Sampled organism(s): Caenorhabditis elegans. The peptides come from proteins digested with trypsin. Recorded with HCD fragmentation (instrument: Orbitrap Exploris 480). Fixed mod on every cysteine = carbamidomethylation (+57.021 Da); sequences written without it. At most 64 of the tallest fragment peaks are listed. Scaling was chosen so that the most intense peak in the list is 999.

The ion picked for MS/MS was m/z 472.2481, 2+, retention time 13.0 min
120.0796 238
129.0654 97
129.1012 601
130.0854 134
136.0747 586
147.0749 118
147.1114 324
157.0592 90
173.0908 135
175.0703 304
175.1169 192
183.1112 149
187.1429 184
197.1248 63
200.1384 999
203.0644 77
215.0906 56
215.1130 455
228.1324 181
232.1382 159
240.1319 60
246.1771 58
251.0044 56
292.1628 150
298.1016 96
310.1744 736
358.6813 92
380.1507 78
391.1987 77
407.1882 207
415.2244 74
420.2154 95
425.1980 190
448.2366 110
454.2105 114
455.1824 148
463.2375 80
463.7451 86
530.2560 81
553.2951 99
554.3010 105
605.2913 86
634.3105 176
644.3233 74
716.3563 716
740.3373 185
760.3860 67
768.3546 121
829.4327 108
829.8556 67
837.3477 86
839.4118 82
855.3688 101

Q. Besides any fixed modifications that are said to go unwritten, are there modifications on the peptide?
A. None to report.

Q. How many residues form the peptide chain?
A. A total of 7 residues.

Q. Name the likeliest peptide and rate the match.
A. NIYKDYK [99%]

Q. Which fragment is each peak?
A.
m/z 129.1012: y1-H2O
m/z 130.0854: y1-NH3
m/z 136.0747: immonium Y
m/z 147.1114: y1
m/z 200.1384: a2
m/z 228.1324: b2
m/z 292.1628: y2-H2O
m/z 310.1744: y2
m/z 358.6813: y5 2+
m/z 391.1987: b3
m/z 407.1882: y3-H2O
m/z 415.2244: y6 2+
m/z 425.1980: y3
m/z 463.2375: precursor-H2O 2+
m/z 553.2951: y4
m/z 634.3105: b5
m/z 716.3563: y5
m/z 829.4327: y6

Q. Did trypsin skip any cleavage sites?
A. After K4; 1 in total.

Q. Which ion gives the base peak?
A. The identity of the m/z 200.1384 peak is a2: the first 2 residues (NI), charge 1+, minus CO.

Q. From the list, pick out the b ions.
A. b2, b3 and b5.

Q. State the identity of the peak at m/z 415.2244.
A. m/z 415.2244 = y6 2+; the last 6 residues (IYKDYK), charge 2+.